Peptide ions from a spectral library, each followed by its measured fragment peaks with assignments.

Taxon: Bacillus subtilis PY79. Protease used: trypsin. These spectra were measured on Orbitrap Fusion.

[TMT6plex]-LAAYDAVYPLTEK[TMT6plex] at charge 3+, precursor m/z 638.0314
peak 110.072 I=8.7; peak 120.081 I=4.6; peak 136.076 I=34.9 <imm. Y>; peak 155.082 I=3.4; peak 176.160 I=4.6
peak 183.150 I=14.6 <internal-PL-CO>; peak 211.145 I=6.1 <internal-PL>; peak 230.171 I=36.6 <intact tag>; peak 244.093 I=3.5; peak 248.181 I=18.0
peak 256.145 I=6.1; peak 259.267 I=100.0; peak 284.140 I=4.6; peak 315.260 I=4.3 <a1>; peak 343.255 I=8.8 <b1>
peak 345.198 I=4.2; peak 376.277 I=47.6 <y1>; peak 399.167 I=7.3; peak 405.733 I=3.5; peak 410.220 I=4.7
peak 414.293 I=15.8 <b2>; peak 418.251 I=3.5; peak 433.299 I=4.3; peak 446.246 I=18.2; peak 447.314 I=7.5
peak 485.330 I=19.9 <b3>; peak 487.309 I=4.4 <y2-H2O>; peak 505.320 I=23.0 <y2>; peak 515.305 I=4.7; peak 517.311 I=5.2
peak 527.377 I=8.4; peak 531.336 I=11.5; peak 541.320 I=4.6; peak 553.242 I=9.9; peak 559.331 I=43.1
peak 561.338 I=4.4; peak 562.341 I=57.5; peak 570.311 I=6.0; peak 606.368 I=45.1 <y3>; peak 616.379 I=3.5
peak 626.446 I=9.0; peak 641.349 I=10.5; peak 648.394 I=10.0 <b4>; peak 675.426 I=14.2; peak 681.301 I=5.8
peak 687.417 I=4.9; peak 713.405 I=48.0; peak 719.452 I=18.5 <y4>; peak 763.421 I=88.9 <b5>; peak 786.458 I=5.3
peak 798.504 I=7.0; peak 806.463 I=5.2 <a6>; peak 816.505 I=44.1 <y5>; peak 834.458 I=74.2 <b6>; peak 905.532 I=6.1 <a7>
peak 913.558 I=4.0; peak 918.512 I=4.1; peak 933.526 I=29.4 <b7>; peak 940.494 I=3.5; peak 979.567 I=3.8 <y6>
peak 1096.589 I=4.1 <b8>; peak 1111.564 I=7.7; peak 1347.823 I=3.9; peak 1504.950 I=8.1
Match confidence: 0.99

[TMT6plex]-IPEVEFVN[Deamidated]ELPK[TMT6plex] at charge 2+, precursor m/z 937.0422
peak 102.055 I=1.5 <imm. E>; peak 110.072 I=6.3; peak 120.081 I=4.6 <imm. F>; peak 136.076 I=4.3; peak 175.119 I=2.5
peak 176.160 I=7.6; peak 178.233 I=4.9; peak 188.160 I=6.2; peak 199.108 I=2.9; peak 201.124 I=1.3
peak 213.087 I=1.2; peak 227.103 I=9.7; peak 229.119 I=2.1; peak 229.167 I=2.4; peak 230.171 I=72.1 <intact tag>
peak 245.077 I=1.2; peak 248.181 I=6.8; peak 259.269 I=100.0; peak 277.119 I=1.2; peak 298.177 I=1.5
peak 313.245 I=1.2; peak 315.204 I=1.5; peak 315.260 I=24.7 <a1>; peak 317.259 I=1.6; peak 326.172 I=5.8 <internal-PEV>
peak 343.255 I=18.9 <b1>; peak 345.198 I=2.1; peak 376.188 I=1.2 <internal-VEF>; peak 376.277 I=18.2 <y1>; peak 437.290 I=1.5
peak 447.314 I=1.2; peak 455.215 I=5.2 <internal-PEVE>; peak 473.330 I=35.8 <y2>; peak 475.346 I=1.8; peak 489.361 I=1.5
peak 518.351 I=1.6; peak 541.357 I=1.6 <a3>; peak 569.352 I=4.9 <b3>; peak 574.289 I=2.2; peak 586.415 I=6.8 <y3>
peak 602.284 I=4.8 <internal-PEVEF>; peak 623.326 I=2.7; peak 631.393 I=2.4; peak 640.426 I=1.7 <a4>; peak 668.421 I=2.2 <b4>
peak 673.356 I=1.5; peak 697.446 I=2.9 <y4-H2O>; peak 701.408 I=1.2; peak 715.458 I=12.0 <y4>; peak 736.410 I=2.6
peak 769.466 I=1.2 <a5>; peak 797.464 I=6.2 <b5>; peak 806.391 I=1.4; peak 830.485 I=9.8 <y5>; peak 849.494 I=1.8
peak 916.535 I=1.9 <a6>; peak 929.552 I=2.6 <y6>; peak 944.530 I=4.2 <b6>; peak 1043.597 I=1.9 <b7>; peak 1056.572 I=1.9
peak 1076.620 I=1.6 <y7>; peak 1158.629 I=2.6 <b8>; peak 1287.669 I=1.9 <b9>; peak 1530.828 I=1.7 <y11>
Match confidence: 0.99

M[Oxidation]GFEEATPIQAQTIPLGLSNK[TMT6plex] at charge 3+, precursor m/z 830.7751
peak 101.071 I=3.1 <imm. Q>; peak 110.071 I=11.9; peak 120.081 I=8.6 <imm. F>; peak 136.076 I=9.1; peak 173.092 I=3.4
peak 176.160 I=2.5; peak 178.237 I=7.9; peak 183.149 I=11.3; peak 188.160 I=2.2; peak 190.119 I=2.3
peak 195.077 I=2.1; peak 199.108 I=2.3; peak 201.123 I=2.7; peak 205.064 I=4.3 <b2>; peak 211.145 I=5.7
peak 212.103 I=4.7; peak 213.087 I=2.2; peak 230.114 I=2.9; peak 230.171 I=42.4 <intact tag>; peak 232.653 I=2.1
peak 242.150 I=2.1; peak 248.181 I=11.2; peak 253.093 I=2.2; peak 259.268 I=100.0; peak 268.166 I=5.9 <internal-PLG>
peak 283.141 I=5.2; peak 302.974 I=2.1; peak 313.245 I=2.1; peak 324.137 I=2.6 <a3>; peak 325.189 I=2.9
peak 330.272 I=2.2; peak 339.203 I=7.8 <internal-PIQ>; peak 352.134 I=7.1 <b3>; peak 376.277 I=15.1 <y1>; peak 399.200 I=3.2
peak 402.256 I=2.3; peak 427.266 I=2.4; peak 481.178 I=3.4 <b4>; peak 490.320 I=7.4 <y2>; peak 577.352 I=22.5 <y3>
peak 608.888 I=2.6; peak 616.382 I=2.7; peak 622.336 I=3.0; peak 690.433 I=5.2 <y4>; peak 692.385 I=2.8
peak 747.457 I=23.6 <y5>; peak 764.294 I=5.1 <b7-H2O>; peak 772.406 I=5.6; peak 782.309 I=4.1 <b7>; peak 786.422 I=6.9
peak 801.433 I=27.0; peak 848.412 I=5.0; peak 860.550 I=4.3 <y6>; peak 872.503 I=3.8; peak 899.503 I=4.2
peak 900.503 I=25.1; peak 939.588 I=3.6 <y7-H2O>; peak 951.991 I=5.9; peak 957.595 I=45.9 <y7>; peak 1007.026 I=3.9
peak 1013.585 I=8.4; peak 1053.519 I=3.9; peak 1249.012 I=3.3; peak 1363.705 I=3.7
Match confidence: 0.99